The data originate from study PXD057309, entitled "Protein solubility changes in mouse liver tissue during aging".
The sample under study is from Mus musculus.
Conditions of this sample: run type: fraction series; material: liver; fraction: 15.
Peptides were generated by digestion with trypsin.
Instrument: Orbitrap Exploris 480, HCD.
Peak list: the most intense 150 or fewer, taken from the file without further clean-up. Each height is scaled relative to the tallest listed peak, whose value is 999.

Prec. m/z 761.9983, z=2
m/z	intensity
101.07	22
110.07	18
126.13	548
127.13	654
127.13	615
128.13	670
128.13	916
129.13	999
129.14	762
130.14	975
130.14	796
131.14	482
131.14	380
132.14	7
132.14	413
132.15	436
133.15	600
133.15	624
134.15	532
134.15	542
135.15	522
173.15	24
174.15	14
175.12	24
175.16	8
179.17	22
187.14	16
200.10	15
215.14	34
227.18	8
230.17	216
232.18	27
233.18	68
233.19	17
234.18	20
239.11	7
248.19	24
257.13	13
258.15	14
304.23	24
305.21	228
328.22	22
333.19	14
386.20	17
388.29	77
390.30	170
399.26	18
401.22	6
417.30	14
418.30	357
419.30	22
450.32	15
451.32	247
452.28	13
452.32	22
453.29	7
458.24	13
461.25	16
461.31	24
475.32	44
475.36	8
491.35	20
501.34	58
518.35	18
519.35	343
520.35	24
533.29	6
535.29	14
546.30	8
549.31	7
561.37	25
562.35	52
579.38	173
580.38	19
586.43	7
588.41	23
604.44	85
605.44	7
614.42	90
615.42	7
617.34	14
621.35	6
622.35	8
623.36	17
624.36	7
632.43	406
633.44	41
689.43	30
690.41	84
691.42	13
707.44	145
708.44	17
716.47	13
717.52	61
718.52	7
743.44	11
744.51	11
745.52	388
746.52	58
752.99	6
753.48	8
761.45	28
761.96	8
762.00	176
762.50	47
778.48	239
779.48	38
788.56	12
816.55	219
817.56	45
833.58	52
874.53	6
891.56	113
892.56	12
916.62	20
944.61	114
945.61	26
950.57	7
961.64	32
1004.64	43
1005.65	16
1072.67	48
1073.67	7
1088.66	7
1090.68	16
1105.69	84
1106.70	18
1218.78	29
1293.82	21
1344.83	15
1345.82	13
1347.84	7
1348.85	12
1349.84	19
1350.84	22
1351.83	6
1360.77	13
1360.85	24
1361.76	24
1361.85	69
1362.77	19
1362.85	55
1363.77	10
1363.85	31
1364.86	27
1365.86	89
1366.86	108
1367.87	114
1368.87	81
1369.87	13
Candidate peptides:
* [TMTpro]-LTLLAQQK[TMTpro] [confident]
Modified residues: a TMTpro tag on the N-terminus and a TMTpro tag on K8 | Formula: C57[13C]14H125N13[15N]4O18 | Mass error: +5.3 ppm | Matched intensity: 89% | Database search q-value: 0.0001 | Species: Mus musculus | Order not shown by the fragments: none
Ion assignments:
| m/z | ion |
|---|---|
| 101.07 | immonium Q |
| 126.13 | tag reporter |
| 127.13 | tag reporter |
| 127.13 | tag reporter |
| 128.13 | tag reporter |
| 128.13 | tag reporter |
| 129.13 | tag reporter |
| 129.14 | tag reporter |
| 130.14 | tag reporter |
| 130.14 | tag reporter |
| 131.14 | tag reporter |
| 131.14 | tag reporter |
| 132.14 | tag reporter |
| 132.14 | tag reporter |
| 132.15 | tag reporter |
| 133.15 | tag reporter |
| 133.15 | tag reporter |
| 134.15 | tag reporter |
| 134.15 | tag reporter |
| 135.15 | tag reporter |
| 187.14 | int TL-CO |
| 200.10 | int AQ |
| 215.14 | int TL |
| 227.18 | int LL |
| 257.13 | int QQ |
| 305.21 | intact tag |
| 328.22 | int TLL |
| 390.30 | a1+ |
| 399.26 | int TLLA |
| 418.30 | b1+ |
| 419.30 | b1+ isotope |
| 451.32 | y1+ |
| 452.32 | y1+ isotope |
| 491.35 | a2+ |
| 501.34 | b2-H2O+ |
| 519.35 | b2+ |
| 520.35 | b2+ isotope |
| 561.37 | y2-H2O+ |
| 562.35 | y2-NH3+ |
| 579.38 | y2+ |
| 580.38 | y2+ isotope |
| 604.44 | a3+ |
| 605.44 | a3+ isotope |
| 614.42 | b3-H2O+ |
| 615.42 | b3-H2O+ isotope |
| 632.43 | b3+ |
| 633.44 | b3+ isotope |
| 689.43 | y3-H2O+ |
| 690.41 | y3-NH3+ |
| 691.42 | y3-NH3+ isotope |
| 707.44 | y3+ |
| 708.44 | y3+ isotope |
| 717.52 | a4+ |
| 718.52 | a4+ isotope |
| 745.52 | b4+ |
| 746.52 | b4+ isotope |
| 752.99 | prec-H2O++ |
| 753.48 | prec-NH3++ |
| 762.00 | prec++ |
| 762.50 | prec++ isotope |
| 778.48 | y4+ |
| 779.48 | y4+ isotope |
| 788.56 | a5+ |
| 816.55 | b5+ |
| 817.56 | b5+ isotope |
| 874.53 | y5-NH3+ |
| 891.56 | y5+ |
| 892.56 | y5+ isotope |
| 916.62 | a6+ |
| 944.61 | b6+ |
| 945.61 | b6+ isotope |
| 1004.64 | y6+ |
| 1005.65 | y6+ isotope |
| 1072.67 | b7+ |
| 1073.67 | b7+ isotope |
| 1088.66 | y7-NH3+ |
| 1105.69 | y7+ |
| 1106.70 | y7+ isotope |